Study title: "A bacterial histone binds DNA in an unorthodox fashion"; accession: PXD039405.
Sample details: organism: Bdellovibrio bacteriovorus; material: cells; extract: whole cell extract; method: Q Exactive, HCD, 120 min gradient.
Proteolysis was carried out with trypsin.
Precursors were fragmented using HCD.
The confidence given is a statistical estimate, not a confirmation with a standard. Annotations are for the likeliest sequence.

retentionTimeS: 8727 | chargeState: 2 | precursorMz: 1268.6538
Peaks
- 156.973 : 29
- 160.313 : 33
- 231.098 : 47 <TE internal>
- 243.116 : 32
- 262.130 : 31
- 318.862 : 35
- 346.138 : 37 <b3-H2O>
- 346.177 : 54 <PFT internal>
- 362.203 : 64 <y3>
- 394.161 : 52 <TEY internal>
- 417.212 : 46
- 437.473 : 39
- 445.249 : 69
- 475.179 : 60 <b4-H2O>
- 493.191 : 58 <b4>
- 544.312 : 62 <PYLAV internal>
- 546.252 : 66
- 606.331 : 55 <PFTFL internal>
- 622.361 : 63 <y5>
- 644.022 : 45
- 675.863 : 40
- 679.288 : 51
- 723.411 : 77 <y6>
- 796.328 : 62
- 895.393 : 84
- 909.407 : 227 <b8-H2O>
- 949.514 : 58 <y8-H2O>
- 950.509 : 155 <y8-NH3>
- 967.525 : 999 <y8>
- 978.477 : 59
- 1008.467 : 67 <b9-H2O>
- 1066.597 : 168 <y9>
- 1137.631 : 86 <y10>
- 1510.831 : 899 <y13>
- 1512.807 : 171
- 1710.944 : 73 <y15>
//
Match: FDTEYGLTVPYLAVPFTFLNTK
Estimated probability: 90%
Alternatives: none in contention
Modifications: none
Molecular formula: C123H178N24O34
Share of listed intensity explained: 79%
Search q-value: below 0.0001
Protein match: Transporter (B9G79_10295, A0A1Z3N8Y2)
Measured neutral mass: 2535.293 Da
Stretches of unproven order: F1-E4, Y5-L7, T8-V9, P10-L12, P15-F16, F18-L19, N20-K22